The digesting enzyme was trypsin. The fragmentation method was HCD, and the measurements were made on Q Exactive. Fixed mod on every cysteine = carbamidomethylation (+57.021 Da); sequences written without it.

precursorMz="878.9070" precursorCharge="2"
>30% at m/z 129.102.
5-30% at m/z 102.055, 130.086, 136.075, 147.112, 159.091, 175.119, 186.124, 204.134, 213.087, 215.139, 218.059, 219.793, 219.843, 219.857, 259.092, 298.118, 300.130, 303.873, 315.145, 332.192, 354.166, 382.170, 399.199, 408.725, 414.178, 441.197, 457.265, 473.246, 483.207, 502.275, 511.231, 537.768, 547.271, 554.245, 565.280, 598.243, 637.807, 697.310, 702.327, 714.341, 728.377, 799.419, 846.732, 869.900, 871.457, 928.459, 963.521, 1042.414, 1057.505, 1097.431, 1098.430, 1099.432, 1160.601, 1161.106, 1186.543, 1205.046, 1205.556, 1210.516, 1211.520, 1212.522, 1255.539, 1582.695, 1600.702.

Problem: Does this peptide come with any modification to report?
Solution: Yes, this peptide carries cyclisation to pyroglutamate on the N-terminus.

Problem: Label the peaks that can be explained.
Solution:
175.119  y1+ +R
502.275  y5+
408.725  y8++ +ASR
473.246  y9++ +E
537.768  y10++ +E
637.807  y12++ +AE
702.327  y13++ +E
354.166  b3+ +[Gln->pyro-Glu]-QLE
483.207  b4+ +E
554.245  b5+ +A
1099.432  b10+
1255.539  b11+ +R
1582.695  b15+
728.377  y7-NH3+
799.419  y8-NH3+
928.459  y9-NH3+
1057.505  y10-NH3+
1186.543  y11-NH3+
869.900  precursor-H2O++
102.055  imm(E)

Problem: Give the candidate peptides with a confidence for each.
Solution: [Gln->pyro-Glu]-QLEEAEEEASRAQAGR - 99%

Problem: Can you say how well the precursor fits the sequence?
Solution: The calculated m/z comes out at 878.9085, for an error of -1.7 ppm.